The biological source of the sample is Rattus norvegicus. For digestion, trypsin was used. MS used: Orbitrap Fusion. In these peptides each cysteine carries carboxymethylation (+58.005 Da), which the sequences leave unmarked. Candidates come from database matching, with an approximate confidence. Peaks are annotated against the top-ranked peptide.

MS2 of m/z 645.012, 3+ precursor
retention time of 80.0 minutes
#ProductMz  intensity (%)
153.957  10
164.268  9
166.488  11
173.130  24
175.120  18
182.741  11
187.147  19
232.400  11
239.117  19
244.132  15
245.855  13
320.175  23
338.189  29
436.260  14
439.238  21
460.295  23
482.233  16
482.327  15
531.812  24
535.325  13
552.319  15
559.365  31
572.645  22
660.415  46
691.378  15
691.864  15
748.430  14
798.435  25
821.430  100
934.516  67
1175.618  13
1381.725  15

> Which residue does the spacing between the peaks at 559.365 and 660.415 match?
The residue mass of threonine (T) is 101.048, which matches the gap of 101.050.

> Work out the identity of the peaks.
821.430 is y7 | 934.516 is y8 | 660.415 is y6 | 559.365 is y5 | 338.189 is b3 | 798.435 is y14²⁺ | 531.812 is y9²⁺ | 173.130 is a2 | 320.175 is b3-H2O | 460.295 is y4 | 439.238 is b4 | 239.117 is int HT | 175.120 is y1 | 244.132 is int DK | 691.378 is y12²⁺ | 1381.725 is y12 | 552.319 is b5

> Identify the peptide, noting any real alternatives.
SLHTLFGDKLCTVATLR 99%

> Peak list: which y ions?
y1, y4, y5, y6, y7, y8, y9, y12 and y14.